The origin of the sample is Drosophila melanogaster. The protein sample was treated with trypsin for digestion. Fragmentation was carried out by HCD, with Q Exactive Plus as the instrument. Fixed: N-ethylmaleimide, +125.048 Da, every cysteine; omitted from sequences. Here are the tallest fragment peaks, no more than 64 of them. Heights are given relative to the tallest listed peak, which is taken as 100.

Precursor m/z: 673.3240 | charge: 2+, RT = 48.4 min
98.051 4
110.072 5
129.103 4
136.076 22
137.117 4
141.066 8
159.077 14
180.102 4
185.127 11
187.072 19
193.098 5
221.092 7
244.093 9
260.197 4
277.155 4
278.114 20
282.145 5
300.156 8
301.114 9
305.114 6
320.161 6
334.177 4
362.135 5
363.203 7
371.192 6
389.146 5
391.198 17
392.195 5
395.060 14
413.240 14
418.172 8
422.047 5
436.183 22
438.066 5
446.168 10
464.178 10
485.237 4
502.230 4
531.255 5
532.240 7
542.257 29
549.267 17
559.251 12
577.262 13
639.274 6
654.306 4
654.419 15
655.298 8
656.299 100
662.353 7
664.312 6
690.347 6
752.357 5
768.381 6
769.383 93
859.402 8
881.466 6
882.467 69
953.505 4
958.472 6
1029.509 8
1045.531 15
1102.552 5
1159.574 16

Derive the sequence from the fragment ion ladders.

The precursor sits at m/z 673.3240 with charge 2+, so the neutral mass is 1344.633 Da.

y series (read from the C-terminus; start 19.018, water plus a proton):
y1 185.127: +166.109 = R(+10.01)
y ion 371.192: +186.065 = a gap that fits W, or A + D, or E + G (order open)
y ion 485.237: +114.045 = N
y ion 542.257: +57.020 = G
y ion 656.299: +114.042 = N
y ion 769.383: +113.084 = L/I
y ion 882.467: +113.084 = L/I
y ion 1045.531: +163.064 = Y
y ion 1102.552: +57.021 = G
y ion 1159.574: +57.022 = G
What is left from the last y ion to MH+: 186.07 = a gap that fits W, or A + D, or E + G (order open)

b ladder from the N-terminus, baseline proton = 1.007:
b ion 187.072: +186.065 = a gap that fits W, or A + D, or E + G (order open)
b ion 244.093: +57.021 = G
b ion 301.114: +57.021 = G
b ion 464.178: +163.064 = Y
b ion 577.262: +113.084 = L/I
b ion 690.347: +113.085 = L/I

Reading, N- to C-terminus: <186.065>GGYLLNGN<186.065>R(+10.01) (unresolved stretches are given as masses). L is written for L/I.

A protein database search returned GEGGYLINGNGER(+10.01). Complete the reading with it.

186.065 Da is GE, whose residues add up to 186.064.
186.065 Da is GE, whose residues add up to 186.064.
Calculated mass 1344.630 Da; observed 1344.633 Da.

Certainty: 99%
Peak annotations:
m/z 136.076: Imm-Y
m/z 159.077: a2
m/z 185.127: y1
m/z 187.072: b2
m/z 193.098: int GY-CO
m/z 221.092: int GY
m/z 244.093: b3
m/z 277.155: int YL
m/z 278.114: int GGY
m/z 301.114: b4
m/z 334.177: int GYL
m/z 371.192: y3
m/z 391.198: int GGYL
m/z 436.183: a5
m/z 446.168: b5-H2O
m/z 464.178: b5
m/z 485.237: y4
m/z 542.257: y5
m/z 549.267: a6
m/z 559.251: b6-H2O
m/z 577.262: b6
m/z 639.274: y6-NH3
m/z 656.299: y6
m/z 662.353: a7
m/z 664.312: p-H2O++
m/z 690.347: b7
m/z 752.357: y7-NH3
m/z 769.383: y7
m/z 882.467: y8
m/z 1045.531: y9
m/z 1102.552: y10
m/z 1159.574: y11